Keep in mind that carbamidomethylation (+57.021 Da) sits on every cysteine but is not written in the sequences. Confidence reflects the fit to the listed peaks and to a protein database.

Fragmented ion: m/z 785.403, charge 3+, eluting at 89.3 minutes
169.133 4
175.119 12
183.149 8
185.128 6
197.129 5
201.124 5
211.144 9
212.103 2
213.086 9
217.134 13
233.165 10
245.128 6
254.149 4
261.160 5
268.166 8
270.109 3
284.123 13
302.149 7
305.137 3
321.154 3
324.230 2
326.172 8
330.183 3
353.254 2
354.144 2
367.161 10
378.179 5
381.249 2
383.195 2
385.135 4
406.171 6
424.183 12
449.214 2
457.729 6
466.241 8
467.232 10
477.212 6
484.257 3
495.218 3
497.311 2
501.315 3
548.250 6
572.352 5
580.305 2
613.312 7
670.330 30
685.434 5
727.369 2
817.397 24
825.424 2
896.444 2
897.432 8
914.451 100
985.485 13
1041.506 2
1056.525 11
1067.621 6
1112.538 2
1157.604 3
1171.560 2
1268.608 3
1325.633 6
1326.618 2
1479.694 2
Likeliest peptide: LFSFGPLIGPGPDAAPFGFSGFR
Reliability: 99%
Modifications: none | Elemental formula: C115H160N26O28 | Intensity explained: 72% | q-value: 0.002 | Termini: one end was not made by the enzyme
Marked peaks: 175.119 [y1], 466.241 [y4], 613.312 [y5], 670.330 [y6], 817.397 [y7], 914.451 [y8], 457.729 [y8++], 985.485 [y9], 1056.525 [y10], 1171.560 [y11], 1268.608 [y12], 1325.633 [y13], 1479.694 [y15], 261.160 [b2], 449.214 [y4-NH3], 896.444 [y8-H2O], 897.432 [y8-NH3], 1112.538 [y22-NH3++], 330.183 [b3-H2O], 233.165 [a2], 183.149 [internal PL-CO], 211.144 [internal PL], 212.103 [internal GPG], 213.086 [internal PD], 217.134 [internal PF-CO], 245.128 [internal PF], 268.166 [internal GPL], 270.109 [internal GPD], 284.123 [internal PDA], 302.149 [internal FGP], 324.230 [internal PLI], 367.161 [internal PGPD], 381.249 [internal GPLI]

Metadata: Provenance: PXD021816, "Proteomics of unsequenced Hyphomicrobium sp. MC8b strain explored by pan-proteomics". The sample was prepared from Hyphomicrobium sp. MC8b. Conditions of this sample: strain: MC8b; material: cells; medium: mineral minimal medium; time: exponential phase; genome: PRJEB40967. Proteolysis: trypsin. The mass spectrometer was Q Exactive HF.